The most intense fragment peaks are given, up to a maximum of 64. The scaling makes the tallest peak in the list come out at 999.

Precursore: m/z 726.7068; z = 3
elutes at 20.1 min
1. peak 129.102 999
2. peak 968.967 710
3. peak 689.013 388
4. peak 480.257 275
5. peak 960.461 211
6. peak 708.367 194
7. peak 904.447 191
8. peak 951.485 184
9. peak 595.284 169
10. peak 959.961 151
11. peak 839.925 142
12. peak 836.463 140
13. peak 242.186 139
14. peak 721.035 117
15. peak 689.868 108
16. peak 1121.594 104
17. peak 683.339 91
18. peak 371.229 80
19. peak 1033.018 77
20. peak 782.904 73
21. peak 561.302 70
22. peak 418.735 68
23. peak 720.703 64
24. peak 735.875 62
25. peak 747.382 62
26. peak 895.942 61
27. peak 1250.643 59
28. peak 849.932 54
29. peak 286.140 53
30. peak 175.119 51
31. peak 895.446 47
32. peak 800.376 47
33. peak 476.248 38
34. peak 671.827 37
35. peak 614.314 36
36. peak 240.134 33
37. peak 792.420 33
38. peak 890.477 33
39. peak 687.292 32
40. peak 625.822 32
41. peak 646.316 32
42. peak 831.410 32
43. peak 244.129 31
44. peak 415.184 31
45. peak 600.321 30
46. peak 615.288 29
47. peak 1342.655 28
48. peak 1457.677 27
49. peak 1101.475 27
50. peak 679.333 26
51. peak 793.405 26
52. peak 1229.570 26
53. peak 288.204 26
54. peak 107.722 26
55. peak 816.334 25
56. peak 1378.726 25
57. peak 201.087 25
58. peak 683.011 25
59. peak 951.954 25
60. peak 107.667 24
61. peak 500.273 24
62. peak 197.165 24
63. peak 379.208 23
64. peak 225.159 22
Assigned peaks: 175.119 -> y1, 379.208 -> y3, 480.257 -> y4, 595.284 -> y5, 708.367 -> y6, 836.463 -> y7, 418.735 -> y7++, 951.485 -> y8, 476.248 -> y8++, 1121.594 -> y10, 561.302 -> y10++, 1250.643 -> y11, 625.822 -> y11++, 1378.726 -> y12, 689.868 -> y12++, 747.382 -> y13++, 782.904 -> y14++, 839.925 -> y15++, 904.447 -> y16++, 968.967 -> y17++, 646.316 -> y17+++, 1033.018 -> y18++, 689.013 -> y18+++, 242.186 -> b2, 371.229 -> b3, 500.273 -> b4, 614.314 -> b5, 800.376 -> b7, 1342.655 -> b12, 671.827 -> b12++, 735.875 -> b13++, 792.420 -> b14++, 849.932 -> b15++, 831.410 -> y15-NH3++, 895.446 -> y16-H2O++, 959.961 -> y17-H2O++, 960.461 -> y17-NH3++, 225.159 -> b2-NH3, 720.703 -> parent-H2O+++, 721.035 -> parent-NH3+++, 244.129 -> int DK, 286.140 -> int GID, 415.184 -> int EGID, 895.942 -> y16-H2O++ isotope
Potential peptides:
#1 IKEENADKEGIDKLDTGFR [99%]
Theoretical neutral mass: 2177.0964 Da
Share of listed intensity explained: 74%
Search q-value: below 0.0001
Source protein: site-specific DNA-methyltransferase (adenine-specific) (Amuc_1521, B2ULF5)
Residues: 486-504
Protein's organism: Akkermansia muciniphila

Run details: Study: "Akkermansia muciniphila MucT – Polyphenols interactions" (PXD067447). The origin of the sample is Akkermansia muciniphila ATCC BAA-835. Experimental condition: strain: MucT (ATCC BAA-835); material: cells; medium: basal medium; treatment: vehicle control; time: 12 h. Protein cleavage by trypsin. Mass spectrometer: Orbitrap Exploris 480. Fragmentation method: HCD.